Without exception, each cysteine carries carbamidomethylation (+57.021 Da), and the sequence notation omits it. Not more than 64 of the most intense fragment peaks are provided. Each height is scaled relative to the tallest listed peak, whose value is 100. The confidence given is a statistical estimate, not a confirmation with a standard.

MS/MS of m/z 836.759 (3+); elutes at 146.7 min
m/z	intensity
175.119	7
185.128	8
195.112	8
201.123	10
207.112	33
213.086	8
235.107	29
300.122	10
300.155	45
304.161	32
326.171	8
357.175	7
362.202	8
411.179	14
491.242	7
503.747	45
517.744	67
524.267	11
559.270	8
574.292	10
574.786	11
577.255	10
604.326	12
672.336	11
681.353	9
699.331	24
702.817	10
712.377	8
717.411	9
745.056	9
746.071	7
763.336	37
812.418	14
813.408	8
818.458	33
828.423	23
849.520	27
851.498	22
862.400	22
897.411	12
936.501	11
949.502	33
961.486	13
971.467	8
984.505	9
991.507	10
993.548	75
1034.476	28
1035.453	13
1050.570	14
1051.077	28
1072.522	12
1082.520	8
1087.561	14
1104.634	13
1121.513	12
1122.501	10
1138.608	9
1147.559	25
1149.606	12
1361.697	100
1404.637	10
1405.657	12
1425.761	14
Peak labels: 362.20 y4; 491.24 y5; 604.33 y6; 717.41 y7; 818.46 y8; 949.50 y9; 1149.61 y11; 1361.70 y13; 681.35 y13++; 235.11 b2; 897.41 b8; 1034.48 b9; 517.74 b9++; 1147.56 b10; 574.29 b10++; 672.34 y13-H2O++; 961.49 y18-NH3++; 207.11 a2; 326.17 int. IPN[Deamidated]; 699.33 int. PHQQAH
Sequence: SFTPHQQAHIPN[Deamidated]SIMTILEASGK, 0.99
Mods: deamidation on N12
Molecular formula: C110H174N30O35S
Calculated mass: 2507.2479 Da
Intensity explained: 41%
Bonds covered: 11 of 22
Protein: Symplekin (SYMPK, Q92797)
Location: 1081-1103
Neutral mass: 2507.255 Da

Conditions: Sample from Homo sapiens. Conditions of this sample: strain: K562; treatment: none (nuclear proteome); extract: nuclear extract, FASP digest; method: label-free, SAX fractionation; fraction: SAX pH 4. Peptides were produced with trypsin as the protease. Fragmentation | HCD.